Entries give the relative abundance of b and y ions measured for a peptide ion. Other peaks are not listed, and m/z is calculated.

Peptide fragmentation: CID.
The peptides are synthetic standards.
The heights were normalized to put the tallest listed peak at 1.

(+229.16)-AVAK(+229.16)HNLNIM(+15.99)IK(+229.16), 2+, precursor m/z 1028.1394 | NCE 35
301.21=0.030 (b1+)
376.28=0.670 (y1+)
400.28=0.180 (b2+)
471.31=0.100 (b3+)
488.81=0.040 (y6++)
489.36=0.290 (y2+)
540.34=0.040 (b6++)
545.83=0.050 (y7++)
596.88=0.030 (b7++)
614.36=0.010 (y8++)
636.40=0.240 (y3+)
653.90=0.150 (b8++)
710.45=0.180 (b9++)
749.48=0.150 (y4+)
783.96=0.350 (b10++)
792.99=0.190 (y9++)
828.57=1.000 (b4+)
840.51=0.380 (b11++)
863.52=0.330 (y5+)
878.04=0.750 (y11++)
965.63=0.580 (b5+)
976.61=0.240 (y6+)
1079.67=0.290 (b6+)
1090.65=0.330 (y7+)
1192.76=0.370 (b7+)
1227.71=0.490 (y8+)
1306.80=0.440 (b8+)
1419.88=0.720 (b9+)
1566.92=0.290 (b10+)
1584.97=0.100 (y9+)
1656.00=0.190 (y10+)
1680.00=0.320 (b11+)
1755.07=0.070 (y11+)

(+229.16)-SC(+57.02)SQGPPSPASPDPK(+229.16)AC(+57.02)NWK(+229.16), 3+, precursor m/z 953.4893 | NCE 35
376.28=0.020 (y1+)
562.36=0.020 (y2+)
632.87=0.010 (y6++)
681.39=1.000 (y7++)
692.32=0.040 (b4+)
738.91=0.010 (y8++)
749.34=0.040 (b5+)
787.43=0.030 (y9++)
830.95=0.040 (y10++)
836.43=0.010 (y4+)
846.40=0.020 (b6+)
866.47=0.030 (y11++)
907.47=0.050 (y5+)
914.99=0.060 (y12++)
976.50=0.020 (b15++)
1007.04=0.030 (y14++)
1030.48=0.040 (b8+)
1055.56=0.030 (y15++)
1084.07=0.040 (y16++)
1127.54=0.010 (b9+)
1149.06=0.010 (b18++)
1198.57=0.020 (b10+)
1242.10=0.010 (b19++)
1264.72=0.010 (y6+)
1285.60=0.020 (b11+)
1361.78=0.020 (y7+)
1497.68=0.280 (b13+)
1573.86=0.020 (y9+)

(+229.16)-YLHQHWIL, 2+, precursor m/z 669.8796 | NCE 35
454.75=0.280 (b5++)
506.32=0.020 (b2+)
547.79=0.800 (b6++)
568.32=0.050 (y4+)
604.33=1.000 (b7++)
643.38=0.060 (b3+)
771.44=0.130 (b4+)
833.44=0.010 (y6+)
908.49=0.100 (b5+)

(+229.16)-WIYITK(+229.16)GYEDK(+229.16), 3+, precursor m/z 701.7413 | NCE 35
376.28=0.600 (y1+)
416.25=0.240 (b1+)
491.30=0.120 (y2+)
529.33=0.300 (b2+)
599.35=0.120 (y6++)
620.35=0.200 (y3+)
632.40=0.310 (b6++)
649.87=0.330 (y7++)
660.91=0.130 (b7++)
692.40=0.290 (b3+)
742.44=0.120 (b8++)
783.41=0.070 (y4+)
787.95=0.560 (y9++)
805.48=0.090 (b4+)
806.96=0.210 (b9++)
840.43=0.200 (y5+)
844.49=0.720 (y10++)
864.47=1.000 (b10++)
906.53=0.060 (b5+)
1197.69=0.020 (y6+)
1298.74=0.020 (y7+)
1483.87=0.010 (b8+)
1574.88=0.020 (y9+)

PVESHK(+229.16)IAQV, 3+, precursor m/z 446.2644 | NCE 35
197.13=0.067 (b2+)
246.14=0.133 (y2+)
275.63=0.033 (b5++)
317.18=0.100 (y3+)
326.17=0.067 (b3+)
413.20=0.333 (b4+)
430.27=0.433 (y4+)
454.26=0.267 (b6++)
462.80=0.033 (y6++)
506.31=0.100 (y7++)
510.81=0.733 (b7++)
546.32=1.000 (b8++)
550.26=0.033 (b5+)
570.83=0.633 (y8++)
610.35=0.967 (b9++)
620.37=0.333 (y9++)

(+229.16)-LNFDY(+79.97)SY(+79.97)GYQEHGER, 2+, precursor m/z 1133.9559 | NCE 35
343.25=0.070 (b1+)
361.18=0.070 (y3+)
457.30=0.160 (b2+)
488.22=0.020 (y8++)
498.24=0.200 (y4+)
604.37=0.060 (b3+)
609.73=0.070 (y9++)
627.28=0.120 (y5+)
719.39=1.000 (b4+)
755.34=0.110 (y6+)
832.28=0.030 (y12++)
905.81=0.040 (y13++)
918.41=0.080 (y7+)
953.87=0.060 (b12++)
962.42=0.130 (b5+)
962.83=0.060 (y14++)
975.43=0.230 (y8+)
982.38=0.020 (b13++)
1046.90=0.160 (b14++)
1049.45=0.080 (b6+)
1218.46=0.060 (y9+)
1292.48=0.040 (b7+)
1305.49=0.110 (y10+)
1349.51=0.040 (b8+)
1512.57=0.060 (b9+)
1548.52=0.460 (y11+)
1640.63=0.060 (b10+)
1663.55=0.060 (y12+)
1769.67=0.130 (b11+)
1810.61=0.070 (y13+)
1906.73=0.050 (b12+)
1924.66=0.070 (y14+)

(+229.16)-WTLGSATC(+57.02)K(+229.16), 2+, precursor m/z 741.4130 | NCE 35
376.28=0.440 (y1+)
416.25=0.360 (b1+)
517.30=0.440 (b2+)
536.31=0.200 (y2+)
630.38=0.360 (b3+)
637.35=0.360 (y3+)
687.40=0.320 (b4+)
708.39=0.240 (y4+)
774.43=0.240 (b5+)
795.42=0.240 (y5+)
845.47=0.240 (b6+)
852.44=1.000 (y6+)
946.52=0.160 (b7+)
965.53=0.560 (y7+)
1066.58=0.760 (y8+)
1106.55=0.120 (b8+)